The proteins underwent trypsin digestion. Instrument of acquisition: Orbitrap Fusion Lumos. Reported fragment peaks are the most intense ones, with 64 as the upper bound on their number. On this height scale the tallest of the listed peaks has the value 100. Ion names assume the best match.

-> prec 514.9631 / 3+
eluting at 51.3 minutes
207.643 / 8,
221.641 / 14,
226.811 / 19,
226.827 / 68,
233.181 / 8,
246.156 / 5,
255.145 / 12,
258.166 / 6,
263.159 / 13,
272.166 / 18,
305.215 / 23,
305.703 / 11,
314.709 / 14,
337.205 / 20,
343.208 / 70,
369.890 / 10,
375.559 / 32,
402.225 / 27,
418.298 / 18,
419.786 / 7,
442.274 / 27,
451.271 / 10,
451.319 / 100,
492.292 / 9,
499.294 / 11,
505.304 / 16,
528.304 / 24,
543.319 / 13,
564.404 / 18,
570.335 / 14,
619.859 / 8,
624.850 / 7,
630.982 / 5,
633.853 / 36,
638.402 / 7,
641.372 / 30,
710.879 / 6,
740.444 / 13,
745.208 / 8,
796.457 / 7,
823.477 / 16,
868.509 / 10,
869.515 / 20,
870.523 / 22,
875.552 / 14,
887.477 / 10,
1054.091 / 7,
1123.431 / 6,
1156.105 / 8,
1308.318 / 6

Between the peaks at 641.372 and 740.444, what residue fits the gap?
The residue matching the gap of 99.072 is valine (V), residue mass 99.068.

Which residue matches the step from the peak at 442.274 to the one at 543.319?
The step is 101.045; threonine (T) has residue mass 101.048 and matches it.

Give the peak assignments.
343.208 y3 +APR
570.335 y5 +NL
641.372 y6 +A
740.444 y7 +V
887.477 y8 +M(+15.99)
442.274 b1 +(+304.21)-H
221.641 b1²⁺
543.319 b2 +T
272.166 b2²⁺
402.225 b4²⁺ +IM(+15.99)
255.145 y2-NH3
823.477 y8-CH4SO
263.159 b2-H2O²⁺
638.402 b3-H2O
305.215 cleaved tag

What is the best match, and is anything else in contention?
(+304.21)-HTIM(+15.99)VANLAPR (prob. 99%)

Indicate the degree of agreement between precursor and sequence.
The m/z calculates to 514.9630, so the error is +0.1 ppm.